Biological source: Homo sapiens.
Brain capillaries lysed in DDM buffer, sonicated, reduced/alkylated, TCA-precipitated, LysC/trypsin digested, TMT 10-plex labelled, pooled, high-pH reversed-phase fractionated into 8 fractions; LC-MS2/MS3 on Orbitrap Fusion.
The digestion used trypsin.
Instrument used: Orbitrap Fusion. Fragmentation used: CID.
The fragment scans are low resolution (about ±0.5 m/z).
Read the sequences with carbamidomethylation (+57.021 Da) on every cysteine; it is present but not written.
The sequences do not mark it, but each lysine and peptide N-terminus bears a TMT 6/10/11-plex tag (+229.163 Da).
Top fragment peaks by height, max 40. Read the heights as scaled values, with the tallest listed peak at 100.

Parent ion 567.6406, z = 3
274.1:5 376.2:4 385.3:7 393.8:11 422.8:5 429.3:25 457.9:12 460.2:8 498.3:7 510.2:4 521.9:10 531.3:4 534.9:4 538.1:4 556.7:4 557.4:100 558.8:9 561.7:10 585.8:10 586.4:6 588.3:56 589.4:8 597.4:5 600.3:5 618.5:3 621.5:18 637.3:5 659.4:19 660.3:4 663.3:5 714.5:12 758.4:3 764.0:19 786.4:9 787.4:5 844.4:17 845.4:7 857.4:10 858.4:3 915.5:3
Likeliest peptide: LEQWAGQAGAWVR 0.99
Mods: only the fixed ones
Chemical formula: C75[13C]4H118N21[15N]O20
Monoisotopic mass: 1699.8997 Da
Mass error: +0.1 ppm
Explained intensity: 85%
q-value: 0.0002
Protein match: Epidermal growth factor-like protein 8 (EGFL8, Q99944)
Taxon: Homo sapiens
Residues whose order the peaks leave open: L1-Q3
Peak assignments: 274.1 (y_2), 393.8 (b_4++ or y_7++), 422.8 (y_8++), 429.3 (b_5++), 457.9 (b_6++), 460.2 (y_3), 521.9 (b_7++), 531.3 (y_4), 557.4 (b_8++), 561.7 (prec-H2O+++), 585.8 (b_9++), 588.3 (y_5), 589.4 (y_5 M+1), 600.3 (b_3), 621.5 (b_10++), 659.4 (y_6), 660.3 (y_6 M+1), 714.5 (b_11++), 758.4 (a_4), 764.0 (b_12++), 786.4 (b_4), 844.4 (y_8), 845.4 (y_8 M+1), 857.4 (b_5), 858.4 (b_5 M+1), 915.5 (y_9)